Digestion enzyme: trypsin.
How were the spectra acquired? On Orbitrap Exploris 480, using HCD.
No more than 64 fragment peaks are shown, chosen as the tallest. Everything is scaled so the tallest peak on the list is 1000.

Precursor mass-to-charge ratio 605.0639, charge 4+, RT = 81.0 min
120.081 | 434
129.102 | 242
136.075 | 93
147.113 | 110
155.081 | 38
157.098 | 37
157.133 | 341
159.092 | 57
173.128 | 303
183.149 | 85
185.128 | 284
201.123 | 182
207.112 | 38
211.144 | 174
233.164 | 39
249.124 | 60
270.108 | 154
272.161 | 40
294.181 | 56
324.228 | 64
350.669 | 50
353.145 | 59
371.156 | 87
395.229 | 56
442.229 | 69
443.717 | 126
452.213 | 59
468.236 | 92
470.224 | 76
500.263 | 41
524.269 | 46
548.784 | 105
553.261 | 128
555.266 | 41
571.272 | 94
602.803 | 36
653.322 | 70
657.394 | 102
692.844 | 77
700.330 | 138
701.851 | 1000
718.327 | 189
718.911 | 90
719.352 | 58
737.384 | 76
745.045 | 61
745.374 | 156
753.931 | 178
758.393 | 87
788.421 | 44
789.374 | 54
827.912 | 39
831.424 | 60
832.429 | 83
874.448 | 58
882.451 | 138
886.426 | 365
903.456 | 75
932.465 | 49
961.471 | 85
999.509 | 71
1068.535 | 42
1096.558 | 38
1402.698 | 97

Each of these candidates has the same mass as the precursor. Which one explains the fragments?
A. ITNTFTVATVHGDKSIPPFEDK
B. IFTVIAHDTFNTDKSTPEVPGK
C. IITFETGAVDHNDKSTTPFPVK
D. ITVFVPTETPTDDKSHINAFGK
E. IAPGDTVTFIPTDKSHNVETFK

E: IAPGDTVTFIPTDKSHNVETFK. b and y ions matched to peaks: 2 for A, 1 for B, 3 for C, 2 for D and 17 for E.

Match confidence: confident, 99%
Peak labels: 120.081 is immonium F; 129.102 is y1-18; 147.113 is y1; 155.081 is int. PG; 157.133 is a2; 173.128 is int. TV-28; 185.128 is b2; 201.123 is int. TV; 249.124 is int. TF; 270.108 is int. PGD; 294.181 is y2; 371.156 is int. PGDT; 395.229 is y3; 442.229 is int. PTDK; 468.236 is y12^3; 470.224 is int. PGDTV; 524.269 is y4; 571.272 is int. PGDTVT; 602.803 is y10^2; 653.322 is y11^2; 692.844 is y12-18^2; 701.851 is y12^2; 737.384 is y6; 745.045 is y20^3; 745.374 is y20^3 iso1; 758.393 is y13^2; 832.429 is b16-17^2; 874.448 is y7; 882.451 is y15^2; 961.471 is y8; 1068.535 is y19^2; 1402.698 is y12
Further peaks fit a co-eluting peptide: IPLPELNEER (2+), giving 211.144 is b2; 324.228 is b3; 789.374 is y6; 886.426 is y7; 999.509 is y8; 1096.558 is y9